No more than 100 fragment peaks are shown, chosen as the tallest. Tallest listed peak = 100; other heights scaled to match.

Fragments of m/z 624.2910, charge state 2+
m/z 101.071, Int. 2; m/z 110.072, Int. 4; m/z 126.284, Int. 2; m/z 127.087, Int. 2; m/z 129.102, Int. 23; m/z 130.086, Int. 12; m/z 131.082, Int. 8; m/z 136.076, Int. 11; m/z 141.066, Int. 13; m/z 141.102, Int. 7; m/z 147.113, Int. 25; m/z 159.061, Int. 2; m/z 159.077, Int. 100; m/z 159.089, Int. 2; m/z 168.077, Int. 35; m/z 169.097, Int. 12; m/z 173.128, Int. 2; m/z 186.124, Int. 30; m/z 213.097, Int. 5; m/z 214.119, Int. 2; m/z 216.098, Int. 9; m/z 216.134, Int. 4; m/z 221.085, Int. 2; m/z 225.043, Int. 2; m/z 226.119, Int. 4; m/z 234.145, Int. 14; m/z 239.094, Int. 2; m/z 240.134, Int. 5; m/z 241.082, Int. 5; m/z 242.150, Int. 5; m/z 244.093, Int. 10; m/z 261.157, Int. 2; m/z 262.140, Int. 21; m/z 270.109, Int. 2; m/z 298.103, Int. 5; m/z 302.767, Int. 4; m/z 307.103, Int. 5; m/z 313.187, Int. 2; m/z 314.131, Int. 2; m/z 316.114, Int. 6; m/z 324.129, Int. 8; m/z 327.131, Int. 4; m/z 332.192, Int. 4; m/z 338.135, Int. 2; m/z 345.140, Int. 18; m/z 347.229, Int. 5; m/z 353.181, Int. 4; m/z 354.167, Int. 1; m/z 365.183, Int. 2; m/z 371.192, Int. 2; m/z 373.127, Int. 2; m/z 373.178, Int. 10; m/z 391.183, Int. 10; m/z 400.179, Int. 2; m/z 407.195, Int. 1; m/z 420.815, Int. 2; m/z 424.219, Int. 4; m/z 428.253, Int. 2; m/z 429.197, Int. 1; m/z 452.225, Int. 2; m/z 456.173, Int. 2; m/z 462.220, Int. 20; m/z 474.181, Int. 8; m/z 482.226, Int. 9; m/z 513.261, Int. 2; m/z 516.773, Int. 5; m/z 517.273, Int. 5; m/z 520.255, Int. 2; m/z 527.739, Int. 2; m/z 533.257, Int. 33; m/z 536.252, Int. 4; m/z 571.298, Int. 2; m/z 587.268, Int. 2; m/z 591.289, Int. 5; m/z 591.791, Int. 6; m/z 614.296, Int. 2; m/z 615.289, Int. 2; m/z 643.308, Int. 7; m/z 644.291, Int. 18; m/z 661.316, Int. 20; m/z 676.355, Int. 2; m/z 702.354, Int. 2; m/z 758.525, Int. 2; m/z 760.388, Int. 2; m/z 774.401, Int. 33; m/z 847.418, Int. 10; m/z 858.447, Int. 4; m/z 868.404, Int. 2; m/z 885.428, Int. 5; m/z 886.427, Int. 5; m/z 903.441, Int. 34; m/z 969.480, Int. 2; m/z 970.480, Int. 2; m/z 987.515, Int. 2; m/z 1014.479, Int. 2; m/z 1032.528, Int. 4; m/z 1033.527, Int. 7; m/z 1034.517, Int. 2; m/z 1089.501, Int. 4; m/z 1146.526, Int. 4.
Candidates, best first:
* [+57.0215]-TGEELQAAEDK - uncertain, 60%
* TGE[+57.0215]ELQAAEDK - outside chance, 25%
Matched peaks, assuming the first:
y1	147.113
y2	262.140
y3	391.183
y4	462.220
y5	533.257
y6	661.316
y7	774.401
y8	903.441
y8²⁺	452.225
y10	1089.501
b1	159.077
b2	216.098
b3	345.140
b4	474.181
b5	587.268
y1-H2O	129.102
y1-NH3	130.086
y6-H2O	643.308
y6-NH3	644.291
y8-H2O	885.428
y9-H2O	1014.479
y10-H2O²⁺	536.252
b3-H2O	327.131
b4-H2O	456.173
a1	131.082
prec-H2O²⁺	615.289
int LQ	242.150
int GEE-H2O	298.103
int LQA	313.187
int GEE	316.114
int ELQ-H2O	353.181
int ELQ	371.192
int GEEL	429.197
imm. Q	101.071
y8-H2O iso1	886.427

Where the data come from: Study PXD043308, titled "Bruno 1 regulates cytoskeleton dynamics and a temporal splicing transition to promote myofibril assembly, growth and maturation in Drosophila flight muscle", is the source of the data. This sample is of Drosophila melanogaster origin. The sample: material: flight muscle. The protease used was trypsin. Precursors were fragmented using HCD; instrument: Q Exactive HF.